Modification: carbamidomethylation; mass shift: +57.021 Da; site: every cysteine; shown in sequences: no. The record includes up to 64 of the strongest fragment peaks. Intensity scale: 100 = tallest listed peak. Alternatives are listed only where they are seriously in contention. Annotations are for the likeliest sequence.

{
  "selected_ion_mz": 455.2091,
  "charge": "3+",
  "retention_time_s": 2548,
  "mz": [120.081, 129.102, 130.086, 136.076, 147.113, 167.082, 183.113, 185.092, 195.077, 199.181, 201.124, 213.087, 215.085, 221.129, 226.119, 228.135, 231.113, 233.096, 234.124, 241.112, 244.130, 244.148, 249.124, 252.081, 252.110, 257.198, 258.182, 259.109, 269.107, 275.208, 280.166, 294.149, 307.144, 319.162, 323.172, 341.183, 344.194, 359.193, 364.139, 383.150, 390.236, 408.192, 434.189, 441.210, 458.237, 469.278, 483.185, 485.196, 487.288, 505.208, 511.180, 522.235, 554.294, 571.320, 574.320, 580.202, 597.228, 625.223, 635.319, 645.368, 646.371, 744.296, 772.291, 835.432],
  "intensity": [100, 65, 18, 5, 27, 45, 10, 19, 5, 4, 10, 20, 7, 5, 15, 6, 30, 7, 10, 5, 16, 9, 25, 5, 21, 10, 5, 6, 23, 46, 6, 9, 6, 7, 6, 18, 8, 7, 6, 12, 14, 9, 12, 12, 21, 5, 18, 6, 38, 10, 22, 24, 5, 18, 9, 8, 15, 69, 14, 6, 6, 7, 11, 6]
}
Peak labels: {"120.08": "F immonium", "129.10": "y1-H2O", "130.09": "y1-NH3", "147.11": "y1", "233.10": "a2", "244.15": "y4(2+)", "257.20": "y2-H2O", "258.18": "y2-NH3", "275.21": "y2", "341.18": "internal PDK", "364.14": "a3", "383.15": "internal MHN", "390.24": "y3", "469.28": "y4-H2O", "487.29": "y4", "511.18": "b4-H2O", "574.32": "y5", "625.22": "b5-H2O", "772.29": "b6-H2O", "835.43": "y7"}
Sequences that fit:
1) EMMHNFSPDKK (prob. 99%)
Mods: none
Chemical formula: C58H90N16O18S2
Monoisotopic mass: 1362.6060 Da
Bond coverage: 6 of 10
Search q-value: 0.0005
Protein: Adenylosuccinate lyase (purB, D5RBX9)
Protein positions: 18-28
Taxon: Fusobacterium nucleatum
Order taken from the database: E1-H4, N5-F6

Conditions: Source organism: Fusobacterium nucleatum subsp. nucleatum ATCC 23726. The sample: strain: ATCC 23726; material: cells; genome: NZ_CP028109.1. Enzymatic digestion was performed using trypsin. Instrument: Orbitrap Fusion (fragmentation by HCD).